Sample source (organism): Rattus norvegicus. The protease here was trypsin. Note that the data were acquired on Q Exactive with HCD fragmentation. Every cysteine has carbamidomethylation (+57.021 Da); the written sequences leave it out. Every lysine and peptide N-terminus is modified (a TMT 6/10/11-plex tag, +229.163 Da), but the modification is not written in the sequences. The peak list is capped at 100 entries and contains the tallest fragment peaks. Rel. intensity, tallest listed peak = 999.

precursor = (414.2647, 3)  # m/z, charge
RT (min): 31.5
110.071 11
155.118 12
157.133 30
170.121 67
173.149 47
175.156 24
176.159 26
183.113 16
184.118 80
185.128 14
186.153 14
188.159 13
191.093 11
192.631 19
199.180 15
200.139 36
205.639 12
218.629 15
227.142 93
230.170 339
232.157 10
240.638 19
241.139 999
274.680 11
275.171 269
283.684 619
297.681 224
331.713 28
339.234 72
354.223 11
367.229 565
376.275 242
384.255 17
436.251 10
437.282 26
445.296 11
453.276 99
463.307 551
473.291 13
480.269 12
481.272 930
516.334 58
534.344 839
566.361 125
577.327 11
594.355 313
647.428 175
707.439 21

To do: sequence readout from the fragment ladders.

Neutral precursor mass: 1239.772 Da, from m/z 414.2647 at charge 3+.

We read the y series from the C-terminus, starting from water plus a proton (19.018):
y1 376.275: +357.257 = K(+229.16)
y2 463.307: +87.032 = S
y3 534.344: +71.037 = A
y4 647.428: +113.084 = L/I
Between the last y ion and the whole peptide (MH+): 593.35 = a gap of unknown composition

b ions read from the N-terminal end; the starting point is a proton (1.007):
b1 367.229: +366.222 = H with the terminal +229.16
b2 481.272: +114.043 = N
b3 594.355: +113.083 = L/I
b4 707.439: +113.084 = L/I
Gap from the last b ion to MH+ - H2O: 515.33 = a gap of unknown composition

It matches HNLLASK, which is 1239.771 Da by calculation. These steps cannot tell L from I.

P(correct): 0.99
Interpreted peaks: 110.071: immonium H, 157.133: int. LA-CO, 184.118: b1²⁺, 185.128: int. LA, 230.170: tag ion, 232.157: y2²⁺, 241.139: b2²⁺, 297.681: b3²⁺, 339.234: a1, 354.223: b4²⁺, 367.229: b1, 376.275: y1, 445.296: y2-H2O, 453.276: a2, 463.307: y2, 481.272: b2, 516.334: y3-H2O, 534.344: y3, 566.361: a3, 577.327: b3-NH3, 594.355: b3, 647.428: y4, 707.439: b4